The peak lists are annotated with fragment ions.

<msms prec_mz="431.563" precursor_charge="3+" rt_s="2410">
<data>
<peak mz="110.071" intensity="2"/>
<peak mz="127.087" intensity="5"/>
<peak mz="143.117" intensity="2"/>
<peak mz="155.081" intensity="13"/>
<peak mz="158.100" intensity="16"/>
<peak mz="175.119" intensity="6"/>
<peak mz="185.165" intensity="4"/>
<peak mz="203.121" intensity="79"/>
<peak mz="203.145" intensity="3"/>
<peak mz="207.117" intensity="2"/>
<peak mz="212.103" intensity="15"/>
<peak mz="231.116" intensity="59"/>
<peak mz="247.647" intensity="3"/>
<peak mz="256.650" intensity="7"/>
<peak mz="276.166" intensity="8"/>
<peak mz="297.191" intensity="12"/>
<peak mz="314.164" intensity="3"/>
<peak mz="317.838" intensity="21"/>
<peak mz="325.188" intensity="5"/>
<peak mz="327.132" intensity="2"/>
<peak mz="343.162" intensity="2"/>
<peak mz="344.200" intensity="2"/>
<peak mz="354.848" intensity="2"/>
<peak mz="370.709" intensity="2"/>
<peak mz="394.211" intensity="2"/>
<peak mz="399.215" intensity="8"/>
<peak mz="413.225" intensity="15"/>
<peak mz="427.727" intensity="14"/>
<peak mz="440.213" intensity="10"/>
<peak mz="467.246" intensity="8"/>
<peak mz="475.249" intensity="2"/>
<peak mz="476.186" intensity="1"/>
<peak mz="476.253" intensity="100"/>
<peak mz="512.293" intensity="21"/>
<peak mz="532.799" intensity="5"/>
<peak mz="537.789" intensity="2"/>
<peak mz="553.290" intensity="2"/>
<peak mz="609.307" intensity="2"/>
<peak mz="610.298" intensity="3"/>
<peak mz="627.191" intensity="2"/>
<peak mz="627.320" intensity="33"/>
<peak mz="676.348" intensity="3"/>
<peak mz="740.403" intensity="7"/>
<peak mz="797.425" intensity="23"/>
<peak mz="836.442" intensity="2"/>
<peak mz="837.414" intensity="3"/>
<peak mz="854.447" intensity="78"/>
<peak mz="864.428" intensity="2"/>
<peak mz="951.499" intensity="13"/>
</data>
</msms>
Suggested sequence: unknown
Neutral mass: 1291.667 Da

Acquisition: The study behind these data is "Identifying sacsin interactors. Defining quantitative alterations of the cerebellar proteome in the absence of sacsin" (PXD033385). The study's record names Homo sapiens and Mus musculus. Sample conditions: strain: C57BL/6; material: cerebellum; genotype: Sacs knockout; extract: whole tissue lysate (8 M urea); method: Orbitrap Exploris 480. The protease used was trypsin. Fragmentation used: HCD.